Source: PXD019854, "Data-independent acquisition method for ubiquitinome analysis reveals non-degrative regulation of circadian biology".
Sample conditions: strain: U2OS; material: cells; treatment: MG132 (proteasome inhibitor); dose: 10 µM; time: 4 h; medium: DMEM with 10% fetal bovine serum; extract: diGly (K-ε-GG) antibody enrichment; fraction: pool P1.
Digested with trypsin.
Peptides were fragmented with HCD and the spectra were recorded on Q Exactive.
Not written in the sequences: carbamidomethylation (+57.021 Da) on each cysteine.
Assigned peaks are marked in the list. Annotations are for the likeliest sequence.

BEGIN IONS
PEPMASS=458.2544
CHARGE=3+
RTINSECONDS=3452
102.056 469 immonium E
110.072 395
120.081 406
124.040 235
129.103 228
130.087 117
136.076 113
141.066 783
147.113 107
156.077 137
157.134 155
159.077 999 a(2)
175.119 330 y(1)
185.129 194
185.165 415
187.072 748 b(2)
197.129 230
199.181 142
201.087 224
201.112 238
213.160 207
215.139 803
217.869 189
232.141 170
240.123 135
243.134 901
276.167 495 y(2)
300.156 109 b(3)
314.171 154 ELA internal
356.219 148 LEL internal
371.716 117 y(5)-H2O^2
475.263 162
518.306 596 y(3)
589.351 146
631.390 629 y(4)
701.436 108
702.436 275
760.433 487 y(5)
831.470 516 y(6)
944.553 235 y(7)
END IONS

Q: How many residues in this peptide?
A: 11 residues long.

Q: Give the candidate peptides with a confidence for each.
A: GELELAELK(+114.04)TR
How sure: confident, 99%

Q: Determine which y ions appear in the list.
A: y1, y2, y3, y4, y5, y6 and y7.

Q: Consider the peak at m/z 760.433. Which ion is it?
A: m/z 760.433 is assigned as y(5), that is, the last 5 residues (ELKTR), charge 1+.